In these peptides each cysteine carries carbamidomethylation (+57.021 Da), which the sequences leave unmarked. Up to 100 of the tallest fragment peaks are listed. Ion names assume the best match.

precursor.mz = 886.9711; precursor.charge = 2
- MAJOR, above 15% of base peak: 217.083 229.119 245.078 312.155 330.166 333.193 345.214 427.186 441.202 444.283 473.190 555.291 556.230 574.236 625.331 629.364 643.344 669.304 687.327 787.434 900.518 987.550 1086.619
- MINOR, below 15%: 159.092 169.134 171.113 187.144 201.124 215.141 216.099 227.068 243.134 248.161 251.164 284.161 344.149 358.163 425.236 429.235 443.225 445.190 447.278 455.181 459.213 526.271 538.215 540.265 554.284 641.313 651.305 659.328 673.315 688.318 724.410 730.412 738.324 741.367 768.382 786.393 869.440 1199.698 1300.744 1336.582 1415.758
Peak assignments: {"y2 +TK": 248.161, "y3 +P": 345.214, "y4 +V": 444.283, "y6 +GQ": 629.364, "y7 +T": 730.412, "y8 +G": 787.434, "y9 +I": 900.518, "y10 +S": 987.550, "y11 +V": 1086.619, "y12 +L": 1199.698, "y13 +T": 1300.744, "b2 +ED": 245.078, "b3 +L": 358.163, "b4 +D": 473.190, "b5 +T": 574.236, "b6 +L": 687.327, "b7 +V": 786.393, "b2-H2O": 227.068, "b4-H2O": 455.181, "b5-H2O": 556.230, "b6-H2O": 669.304, "b7-H2O": 768.382, "a2": 217.083, "a3": 330.166, "a6": 659.328, "int. IG": 171.113, "int. TL-CO": 187.144, "int. SI": 201.124, "int. TL": 215.141, "int. GTG": 216.099, "int. DL": 229.119, "int. DLD": 344.149, "int. DTLV": 429.235}
Interpretation: EDLDTLVSIGTGQVPTK, 99%
Mods: none
Bonds covered: 13 of 16
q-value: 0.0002
Observed mass: 1771.928 Da

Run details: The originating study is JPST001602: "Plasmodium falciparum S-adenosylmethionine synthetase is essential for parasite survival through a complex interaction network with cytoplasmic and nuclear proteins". Recorded for this sample: organism: Plasmodium falciparum; strain: NF54; extract: streptavidin pull-down of biotinylated proteins; method: nanoLC-MS/MS Orbitrap Exploris 480 DDA positive mode. The protease here was trypsin. The fragments were produced by HCD.